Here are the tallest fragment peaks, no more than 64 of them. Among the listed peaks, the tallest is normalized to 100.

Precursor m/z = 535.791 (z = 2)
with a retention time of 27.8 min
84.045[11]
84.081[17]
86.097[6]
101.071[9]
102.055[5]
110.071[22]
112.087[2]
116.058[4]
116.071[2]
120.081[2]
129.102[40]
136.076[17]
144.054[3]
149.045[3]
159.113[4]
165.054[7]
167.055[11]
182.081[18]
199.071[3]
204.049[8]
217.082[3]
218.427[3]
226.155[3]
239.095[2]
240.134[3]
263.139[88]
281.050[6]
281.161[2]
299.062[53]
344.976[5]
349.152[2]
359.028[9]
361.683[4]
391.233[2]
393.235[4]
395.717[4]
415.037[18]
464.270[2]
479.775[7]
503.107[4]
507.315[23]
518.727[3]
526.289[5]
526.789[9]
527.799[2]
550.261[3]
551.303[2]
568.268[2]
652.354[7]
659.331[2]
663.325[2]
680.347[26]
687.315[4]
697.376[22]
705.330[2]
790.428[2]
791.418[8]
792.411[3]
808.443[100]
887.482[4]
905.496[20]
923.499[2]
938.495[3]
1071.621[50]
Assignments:
- 263.14: y2
- 391.23: y3
- 393.24: b3
- 551.30: b5
- 680.35: b6
- 808.44: b7
- 905.50: b8
- 663.33: b6-NH3
- 790.43: b7-H2O
- 791.42: b7-NH3
- 395.72: b7-H2O^2+
- 887.48: b8-H2O
- 652.35: a6
- 526.79: precursor-H2O^2+
- 226.16: internal KP
- 84.05: E-H2O immonium
- 84.08: K-NH3 immonium
- 102.06: E immonium
- 110.07: H immonium
- 112.09: R-NH3 immonium
- 120.08: F immonium
Rank 1: RVHTGEKPF, 95%
Molecular formula: C48H75N15O13
Observed mass: 1069.567 Da
Stretches of unproven order: R1-H3, T4-G5

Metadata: Taxonomy: Homo sapiens. No protease step here; the peptides were measured undigested. The mass spectrometer used for acquisition was orbitrap.